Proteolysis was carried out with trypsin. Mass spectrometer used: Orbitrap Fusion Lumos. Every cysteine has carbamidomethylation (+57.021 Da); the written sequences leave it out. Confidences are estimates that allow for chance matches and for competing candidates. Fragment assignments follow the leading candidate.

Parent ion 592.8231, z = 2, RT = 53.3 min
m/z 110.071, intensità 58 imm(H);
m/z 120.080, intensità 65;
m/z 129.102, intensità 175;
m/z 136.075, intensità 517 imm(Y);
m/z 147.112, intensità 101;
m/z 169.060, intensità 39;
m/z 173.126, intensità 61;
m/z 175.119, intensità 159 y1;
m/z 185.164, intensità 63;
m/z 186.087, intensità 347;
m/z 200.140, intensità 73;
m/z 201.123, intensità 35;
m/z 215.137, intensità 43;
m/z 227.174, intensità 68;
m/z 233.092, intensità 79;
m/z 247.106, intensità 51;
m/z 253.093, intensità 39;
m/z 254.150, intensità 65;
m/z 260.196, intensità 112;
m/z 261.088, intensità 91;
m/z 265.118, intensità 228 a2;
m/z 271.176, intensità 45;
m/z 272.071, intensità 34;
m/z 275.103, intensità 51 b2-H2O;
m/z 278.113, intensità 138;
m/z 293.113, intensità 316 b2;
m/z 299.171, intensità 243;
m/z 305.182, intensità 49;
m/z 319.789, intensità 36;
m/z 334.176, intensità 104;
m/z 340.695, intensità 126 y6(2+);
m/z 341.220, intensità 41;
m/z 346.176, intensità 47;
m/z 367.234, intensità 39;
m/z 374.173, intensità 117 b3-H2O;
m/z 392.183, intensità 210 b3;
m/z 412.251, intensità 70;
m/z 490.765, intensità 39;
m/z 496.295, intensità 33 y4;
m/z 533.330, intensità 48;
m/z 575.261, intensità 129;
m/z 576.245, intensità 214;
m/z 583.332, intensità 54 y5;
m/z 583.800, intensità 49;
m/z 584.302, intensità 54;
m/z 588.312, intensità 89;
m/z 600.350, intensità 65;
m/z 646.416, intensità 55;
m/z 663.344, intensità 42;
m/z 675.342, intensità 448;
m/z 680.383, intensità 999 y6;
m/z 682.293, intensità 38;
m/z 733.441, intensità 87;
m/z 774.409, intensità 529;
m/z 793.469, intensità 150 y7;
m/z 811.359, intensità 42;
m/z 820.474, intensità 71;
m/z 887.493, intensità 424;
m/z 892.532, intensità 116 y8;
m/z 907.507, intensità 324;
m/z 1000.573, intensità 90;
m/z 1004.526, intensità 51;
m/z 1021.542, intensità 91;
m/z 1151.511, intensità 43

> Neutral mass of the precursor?
The value is 1183.632 Da, the product of (m/z − 1.00728) and 2.

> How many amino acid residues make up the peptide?
10 residues long.

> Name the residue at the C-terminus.
That is arginine (R).

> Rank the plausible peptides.
EYVIPSLAHR (prob. 99%)
Apparently also in the isolation window: ANILVSGNEIR, 2+, precursor 593.33. Ions: b2 186.087, b3 299.171, y5 588.312, y6 675.342, y7 774.409, y8 887.493, y9 1000.573